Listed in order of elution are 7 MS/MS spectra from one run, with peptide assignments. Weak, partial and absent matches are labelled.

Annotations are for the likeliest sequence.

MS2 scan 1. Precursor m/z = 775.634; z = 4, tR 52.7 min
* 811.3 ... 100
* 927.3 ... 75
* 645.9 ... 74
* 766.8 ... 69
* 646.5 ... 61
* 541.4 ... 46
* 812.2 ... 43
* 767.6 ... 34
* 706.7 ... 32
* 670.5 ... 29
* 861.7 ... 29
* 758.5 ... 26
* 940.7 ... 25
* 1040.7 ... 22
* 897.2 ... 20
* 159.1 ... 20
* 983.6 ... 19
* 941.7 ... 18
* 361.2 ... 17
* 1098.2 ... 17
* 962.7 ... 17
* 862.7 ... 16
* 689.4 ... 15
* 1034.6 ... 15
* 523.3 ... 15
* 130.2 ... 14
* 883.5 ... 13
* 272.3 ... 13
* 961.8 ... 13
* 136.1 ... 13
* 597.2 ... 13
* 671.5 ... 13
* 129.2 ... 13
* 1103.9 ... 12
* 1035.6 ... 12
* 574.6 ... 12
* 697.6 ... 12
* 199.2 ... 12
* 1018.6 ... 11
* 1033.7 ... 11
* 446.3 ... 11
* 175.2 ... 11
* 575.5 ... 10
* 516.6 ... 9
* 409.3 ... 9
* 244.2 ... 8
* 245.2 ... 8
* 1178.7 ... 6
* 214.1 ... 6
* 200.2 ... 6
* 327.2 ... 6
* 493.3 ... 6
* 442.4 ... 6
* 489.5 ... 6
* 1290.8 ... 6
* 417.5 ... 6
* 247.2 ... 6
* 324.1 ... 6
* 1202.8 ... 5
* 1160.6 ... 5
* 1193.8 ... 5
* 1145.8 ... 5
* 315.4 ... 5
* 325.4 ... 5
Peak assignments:
m/z 159.1: y3^2
m/z 446.3: y4
m/z 646.5: y6
m/z 897.2: y17^2
m/z 1098.2: y21^2
m/z 489.5: b4
m/z 574.6: b16^3
m/z 1033.7: b19^2
m/z 129.2: y1-H2O
m/z 1040.7: y20-H2O^2
m/z 983.6: b9-NH3
m/z 689.4: y13^2 or b19^3
m/z 136.1: Y immonium
Proposed peptide: KFNVEPTSPAAYLSSKANC[+57.0215]LDSAAEEVAK picked at isotope +2 (0.45); alternatively KFNVEPTSPAAYLSSKAN[+0.9840]C[+57.0215]LDSAAEEVAK picked at isotope +1 (0.10)
Either deamidation, or the instrument picked a heavier isotope.

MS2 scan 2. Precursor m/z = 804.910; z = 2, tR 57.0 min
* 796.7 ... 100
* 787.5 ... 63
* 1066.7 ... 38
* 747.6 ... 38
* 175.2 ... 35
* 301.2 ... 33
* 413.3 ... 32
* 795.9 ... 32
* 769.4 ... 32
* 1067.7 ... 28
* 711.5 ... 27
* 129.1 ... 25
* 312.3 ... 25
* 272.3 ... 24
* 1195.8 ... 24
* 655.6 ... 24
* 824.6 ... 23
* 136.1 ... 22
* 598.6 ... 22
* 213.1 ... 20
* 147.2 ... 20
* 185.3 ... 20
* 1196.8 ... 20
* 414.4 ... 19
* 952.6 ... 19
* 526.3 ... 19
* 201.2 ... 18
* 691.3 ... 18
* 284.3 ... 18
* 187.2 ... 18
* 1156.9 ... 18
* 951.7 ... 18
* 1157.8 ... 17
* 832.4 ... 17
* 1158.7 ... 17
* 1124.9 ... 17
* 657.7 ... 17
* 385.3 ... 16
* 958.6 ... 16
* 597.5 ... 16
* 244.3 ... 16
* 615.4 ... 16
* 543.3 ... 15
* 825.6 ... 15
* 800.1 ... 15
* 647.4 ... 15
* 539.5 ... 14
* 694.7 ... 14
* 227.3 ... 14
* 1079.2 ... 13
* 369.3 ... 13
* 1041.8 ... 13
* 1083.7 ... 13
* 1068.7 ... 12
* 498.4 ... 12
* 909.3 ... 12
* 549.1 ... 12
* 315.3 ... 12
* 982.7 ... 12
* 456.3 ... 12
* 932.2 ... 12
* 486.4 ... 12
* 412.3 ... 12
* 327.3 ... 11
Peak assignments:
m/z 175.2: y1
m/z 312.3: y2
m/z 413.3: y3
m/z 597.5: y5
m/z 711.5: y6
m/z 824.6: y7
m/z 952.6: y8
m/z 1066.7: y9
m/z 1195.8: y10
m/z 598.6: y10^2
m/z 747.6: y13^2
m/z 301.2: b3
m/z 543.3: b5
m/z 1083.7: b10
m/z 284.3: b3-NH3
m/z 526.3: b5-NH3 or y4
m/z 795.9: precursor-H2O^2
m/z 825.6: y7 M+1
m/z 1067.7: y9 M+1
Proposed peptide: N[+0.9840]GQLENQLNALTHR (0.98)
Protein match: Protein kinase domain-containing protein (At5g14720, A0A384KAM9) | Location: 659-672 | Order not fixed by the main ion series: G2-Q3

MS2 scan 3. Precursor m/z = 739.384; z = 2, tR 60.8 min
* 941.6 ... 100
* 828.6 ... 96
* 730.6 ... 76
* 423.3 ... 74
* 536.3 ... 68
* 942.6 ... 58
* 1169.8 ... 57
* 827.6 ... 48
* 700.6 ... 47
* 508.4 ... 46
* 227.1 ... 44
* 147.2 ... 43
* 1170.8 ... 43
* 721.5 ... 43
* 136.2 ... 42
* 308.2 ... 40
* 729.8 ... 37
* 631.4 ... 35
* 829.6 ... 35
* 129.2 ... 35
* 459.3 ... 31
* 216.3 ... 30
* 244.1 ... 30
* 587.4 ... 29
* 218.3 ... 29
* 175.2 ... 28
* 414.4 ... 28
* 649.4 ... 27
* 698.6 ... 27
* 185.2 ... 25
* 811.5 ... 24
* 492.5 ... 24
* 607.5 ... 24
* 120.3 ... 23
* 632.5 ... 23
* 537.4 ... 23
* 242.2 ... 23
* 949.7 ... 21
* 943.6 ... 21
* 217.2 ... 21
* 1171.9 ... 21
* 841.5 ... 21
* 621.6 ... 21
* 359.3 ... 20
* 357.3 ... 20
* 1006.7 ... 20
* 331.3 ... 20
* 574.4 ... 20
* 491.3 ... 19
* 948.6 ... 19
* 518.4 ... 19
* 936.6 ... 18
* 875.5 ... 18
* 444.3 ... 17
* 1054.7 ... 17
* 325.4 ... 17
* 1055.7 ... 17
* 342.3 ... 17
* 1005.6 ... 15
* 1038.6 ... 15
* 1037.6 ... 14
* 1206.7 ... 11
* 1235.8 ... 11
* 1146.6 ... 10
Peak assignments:
m/z 147.2: y1
m/z 218.3: y2
m/z 331.3: y3
m/z 459.3: y4
m/z 587.4: y5
m/z 700.6: y6
m/z 828.6: y7
m/z 941.6: y8
m/z 1054.7: y9
m/z 1169.8: y10
m/z 308.2: b2
m/z 423.3: b3
m/z 536.3: b4
m/z 649.4: b5
m/z 1146.6: b9
m/z 129.2: y1-H2O
m/z 811.5: y7-NH3
m/z 631.4: b5-H2O
m/z 729.8: precursor-H2O^2
m/z 537.4: b4 M+1
m/z 829.6: y7 M+1
m/z 942.6: y8 M+1
m/z 1170.8: y10 M+1
Proposed peptide: C[+57.0215]M[+15.9949]DIIQLQQLAK picked at isotope +1 (0.50); alternatively C[+57.0215]M[+15.9949]DILQLQQLAK picked at isotope +1 (0.50)
These differ only by I and L, which have the same mass.

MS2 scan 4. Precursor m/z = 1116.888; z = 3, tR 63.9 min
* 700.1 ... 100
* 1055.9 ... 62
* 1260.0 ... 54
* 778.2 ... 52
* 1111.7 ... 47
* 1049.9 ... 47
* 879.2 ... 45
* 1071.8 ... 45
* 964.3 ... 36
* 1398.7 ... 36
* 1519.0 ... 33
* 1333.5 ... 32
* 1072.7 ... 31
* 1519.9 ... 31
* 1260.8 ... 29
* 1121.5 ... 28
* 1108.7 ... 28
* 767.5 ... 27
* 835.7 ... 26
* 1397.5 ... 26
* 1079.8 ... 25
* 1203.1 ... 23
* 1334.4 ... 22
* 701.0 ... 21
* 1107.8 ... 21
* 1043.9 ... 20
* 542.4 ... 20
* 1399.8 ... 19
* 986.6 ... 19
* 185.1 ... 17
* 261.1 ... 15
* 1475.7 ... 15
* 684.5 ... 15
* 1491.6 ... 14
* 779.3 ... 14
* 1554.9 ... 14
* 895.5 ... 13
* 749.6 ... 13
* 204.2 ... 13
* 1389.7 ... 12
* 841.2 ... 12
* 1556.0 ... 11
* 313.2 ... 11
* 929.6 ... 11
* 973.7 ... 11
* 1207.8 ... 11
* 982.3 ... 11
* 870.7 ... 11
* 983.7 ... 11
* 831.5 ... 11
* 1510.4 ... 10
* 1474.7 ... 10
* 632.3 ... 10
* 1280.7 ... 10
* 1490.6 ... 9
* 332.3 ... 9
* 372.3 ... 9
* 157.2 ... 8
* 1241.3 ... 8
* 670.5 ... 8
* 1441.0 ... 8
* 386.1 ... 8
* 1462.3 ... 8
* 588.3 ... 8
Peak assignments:
m/z 204.2: y2
m/z 261.1: y3
m/z 332.3: y4
m/z 542.4: y6
m/z 670.5: y7
m/z 767.5: y8
m/z 895.5: y9
m/z 1398.7: y13
m/z 700.1: y13^2
m/z 1554.9: y15
m/z 778.2: y15^2
m/z 835.7: y16^2
m/z 879.2: y17^2
m/z 964.3: y19^2
m/z 1071.8: y21^2
m/z 1121.5: y22^2
m/z 1203.1: y23^2
m/z 1260.0: y24^2
m/z 1333.5: y25^2
m/z 1397.5: y26^2
m/z 1490.6: y28^2
m/z 1519.0: y29^2
m/z 1055.9: y30^3
m/z 185.1: b2
m/z 313.2: b3
m/z 684.5: b7
m/z 831.5: b8
m/z 1108.7: b10
m/z 1207.8: b11
m/z 157.2: a2 or b3^2
m/z 749.6: y8-H2O or y14^2
m/z 1399.8: y13 M+1
m/z 1556.0: y15 M+1
Proposed peptide: LAQGGEQFNYVNTGISN[+0.9840]GVPYQDKPQPLAGGK (0.95)
Order not fixed by the main ion series: L1-A2, G5-E6, N12-T13, G14-I15, G18-V19, P20-D23, P27-L28, G31-K32

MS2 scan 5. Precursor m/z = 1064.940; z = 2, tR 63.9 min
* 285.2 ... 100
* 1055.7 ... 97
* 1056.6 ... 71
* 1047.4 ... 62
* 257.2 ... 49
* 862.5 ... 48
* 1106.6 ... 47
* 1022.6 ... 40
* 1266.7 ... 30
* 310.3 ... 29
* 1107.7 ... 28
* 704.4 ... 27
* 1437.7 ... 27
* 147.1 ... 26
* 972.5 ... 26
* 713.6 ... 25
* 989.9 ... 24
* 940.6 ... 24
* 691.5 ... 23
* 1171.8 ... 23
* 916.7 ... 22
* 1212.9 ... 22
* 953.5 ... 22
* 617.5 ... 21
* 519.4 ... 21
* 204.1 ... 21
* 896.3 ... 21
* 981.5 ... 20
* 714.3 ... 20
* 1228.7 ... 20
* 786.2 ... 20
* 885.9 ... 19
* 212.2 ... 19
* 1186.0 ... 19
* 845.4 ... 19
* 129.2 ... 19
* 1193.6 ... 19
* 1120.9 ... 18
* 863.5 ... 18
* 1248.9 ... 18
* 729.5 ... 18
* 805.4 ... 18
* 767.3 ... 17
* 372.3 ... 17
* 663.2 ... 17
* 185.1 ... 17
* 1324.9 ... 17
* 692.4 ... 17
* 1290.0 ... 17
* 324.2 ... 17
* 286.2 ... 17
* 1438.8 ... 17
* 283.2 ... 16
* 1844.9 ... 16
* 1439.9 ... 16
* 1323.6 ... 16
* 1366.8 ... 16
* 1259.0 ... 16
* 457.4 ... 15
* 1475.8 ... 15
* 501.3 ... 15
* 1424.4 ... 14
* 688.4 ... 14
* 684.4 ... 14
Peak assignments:
m/z 147.1: y1
m/z 310.3: y2
m/z 457.4: y3
m/z 617.5: y4
m/z 704.4: y5
m/z 1106.6: y9
m/z 1266.7: y10
m/z 1437.7: y12
m/z 285.2: b2
m/z 372.3: b3
m/z 519.4: b4
m/z 691.5: b6
m/z 1022.6: b9
m/z 1323.6: b12
m/z 129.2: y1-H2O
m/z 501.3: b4-H2O
m/z 257.2: a2
m/z 805.4: y6 or y14^2
m/z 845.4: b8-NH3 or y7-NH3
m/z 862.5: y7 or b8
m/z 1055.7: precursor-H2O^2
m/z 1107.7: y9 M+1
m/z 1438.8: y12 M+1
Proposed peptide: HFSFGDGNC[+57.0215]PFGTSC[+57.0215]FYK picked at isotope +1 (0.98)
Order not fixed by the main ion series: H1-F2, G5-D6, G7-N8, P10-G12

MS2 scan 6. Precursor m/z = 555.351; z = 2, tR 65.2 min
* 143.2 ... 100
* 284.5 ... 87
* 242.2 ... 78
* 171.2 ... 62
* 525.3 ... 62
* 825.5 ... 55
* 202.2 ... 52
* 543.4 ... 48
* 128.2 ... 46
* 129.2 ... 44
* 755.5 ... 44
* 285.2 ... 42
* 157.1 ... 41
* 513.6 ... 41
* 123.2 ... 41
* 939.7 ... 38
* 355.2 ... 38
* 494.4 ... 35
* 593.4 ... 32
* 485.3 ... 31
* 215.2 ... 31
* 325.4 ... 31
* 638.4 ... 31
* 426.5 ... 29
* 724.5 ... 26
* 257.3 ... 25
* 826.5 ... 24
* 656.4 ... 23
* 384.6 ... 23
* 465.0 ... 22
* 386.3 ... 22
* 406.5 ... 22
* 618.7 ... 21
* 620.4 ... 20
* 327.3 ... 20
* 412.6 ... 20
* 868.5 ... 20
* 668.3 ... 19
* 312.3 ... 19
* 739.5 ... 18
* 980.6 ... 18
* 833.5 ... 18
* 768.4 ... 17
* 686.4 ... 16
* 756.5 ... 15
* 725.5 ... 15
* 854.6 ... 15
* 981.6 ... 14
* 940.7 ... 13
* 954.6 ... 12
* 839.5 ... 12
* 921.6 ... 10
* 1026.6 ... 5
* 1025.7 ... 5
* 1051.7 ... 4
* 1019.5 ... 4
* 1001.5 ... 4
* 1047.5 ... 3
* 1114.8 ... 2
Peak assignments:
m/z 284.5: y2
m/z 257.3: y5^2
m/z 980.6: y9
m/z 242.2: b2
m/z 355.2: b3
m/z 768.4: b7
m/z 825.5: b8
m/z 312.3: y6-H2O^2
m/z 327.3: a3
m/z 826.5: b8 M+1
m/z 981.6: y9 M+1
Proposed peptide: KLILQTAGHK picked at isotope +1 (0.65)

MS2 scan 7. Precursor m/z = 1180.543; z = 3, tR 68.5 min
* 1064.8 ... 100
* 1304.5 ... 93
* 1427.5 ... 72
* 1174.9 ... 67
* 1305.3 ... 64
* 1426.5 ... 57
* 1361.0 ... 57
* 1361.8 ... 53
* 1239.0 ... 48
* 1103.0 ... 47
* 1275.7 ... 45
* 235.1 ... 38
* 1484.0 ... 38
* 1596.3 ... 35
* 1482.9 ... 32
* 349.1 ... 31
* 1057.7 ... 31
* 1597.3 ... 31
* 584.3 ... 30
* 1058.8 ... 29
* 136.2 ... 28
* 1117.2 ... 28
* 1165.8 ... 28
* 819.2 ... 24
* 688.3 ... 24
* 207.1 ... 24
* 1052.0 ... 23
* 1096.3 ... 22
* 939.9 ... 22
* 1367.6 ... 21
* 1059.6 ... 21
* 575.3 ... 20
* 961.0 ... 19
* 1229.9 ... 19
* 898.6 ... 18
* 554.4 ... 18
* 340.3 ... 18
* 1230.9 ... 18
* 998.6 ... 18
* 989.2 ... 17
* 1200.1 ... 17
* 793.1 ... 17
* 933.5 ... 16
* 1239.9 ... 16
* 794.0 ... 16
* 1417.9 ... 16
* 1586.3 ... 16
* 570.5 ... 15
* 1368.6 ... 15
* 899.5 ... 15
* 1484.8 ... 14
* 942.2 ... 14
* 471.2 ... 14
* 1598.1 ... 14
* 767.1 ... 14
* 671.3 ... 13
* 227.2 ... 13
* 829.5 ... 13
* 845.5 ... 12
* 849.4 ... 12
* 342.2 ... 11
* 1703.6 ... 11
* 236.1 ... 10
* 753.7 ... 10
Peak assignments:
m/z 554.4: y4
m/z 898.6: y8
m/z 584.3: y11^2
m/z 793.1: y16^2
m/z 849.4: y17^2
m/z 1117.2: y22^2
m/z 1239.0: y24^2
m/z 1304.5: y25^2
m/z 1361.0: y26^2
m/z 1426.5: y27^2
m/z 1482.9: y28^2
m/z 989.2: y28^3
m/z 1596.3: y30^2
m/z 1064.8: y30^3
m/z 1103.0: y31^3
m/z 235.1: b2
m/z 349.1: b3
m/z 575.3: b5
m/z 688.3: b6
m/z 819.2: b7
m/z 1417.9: y27-H2O^2
m/z 671.3: b6-NH3
m/z 1427.5: b28-H2O^2
m/z 207.1: a2
m/z 136.2: Y immonium
Proposed peptide: YANPEIMIMEN[+0.9840]GYGEELGASDSVAVGTADHNRK (0.75)

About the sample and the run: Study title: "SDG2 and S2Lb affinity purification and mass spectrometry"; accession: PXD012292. The sample analysed here came from Arabidopsis thaliana. Experimental condition: material: seedlings; time: 10 days old. Protein cleavage by trypsin. Spectra were acquired on Orbitrap Fusion. Fragment masses are of low resolution, good to about 0.5 m/z.